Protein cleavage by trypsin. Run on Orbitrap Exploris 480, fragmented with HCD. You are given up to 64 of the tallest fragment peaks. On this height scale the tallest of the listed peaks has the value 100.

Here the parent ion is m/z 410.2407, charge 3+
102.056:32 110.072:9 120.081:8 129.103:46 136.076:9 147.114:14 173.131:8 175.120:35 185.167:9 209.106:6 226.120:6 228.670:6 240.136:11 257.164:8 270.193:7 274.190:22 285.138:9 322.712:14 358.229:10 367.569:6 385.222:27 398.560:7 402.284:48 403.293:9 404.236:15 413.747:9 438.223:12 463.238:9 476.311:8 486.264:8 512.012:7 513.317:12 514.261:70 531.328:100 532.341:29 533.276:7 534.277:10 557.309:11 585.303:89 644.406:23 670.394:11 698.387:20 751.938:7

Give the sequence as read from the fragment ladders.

Neutral mass 1227.700 Da (precursor m/z 410.2407, 3+).

From a start of water plus a proton (19.018), the y ions read from the C-terminal end:
y1 175.120: +156.102 = R
y2 274.190: +99.070 = V
y3 402.284: +128.094 = K
y4 531.328: +129.044 = E
y5 644.406: +113.078 = L/I
Remainder from the last y ion to MH+: 584.30 = an open gap

b ladder (N-terminus first), start = proton (1.007):
b2 270.193: +269.186 = tentatively L/I + R, order unknown
b3 385.222: +115.029 = D
b4 514.261: +129.039 = E
b5 585.303: +71.042 = A
b6 698.387: +113.084 = L/I

Result: {269.186}DEALEKVR, incomplete where a mass is shown. I and L are not distinguished.

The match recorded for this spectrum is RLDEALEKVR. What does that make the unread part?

269.186 Da is RL, whose residues add up to 269.185.
The whole peptide comes to 1227.694 Da, against 1227.700 measured.

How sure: 0.99
Annotated peaks:
102.06 E immonium
175.12 y1
257.16 y2-17
270.19 b2
274.19 y2
322.71 y5^2
358.23 y6^2
385.22 b3
402.28 y3
404.24 precursor-18^3
413.75 y7-18^2
513.32 y4-18
514.26 b4
531.33 y4
557.31 a5
585.30 b5
644.41 y5
670.39 a6
698.39 b6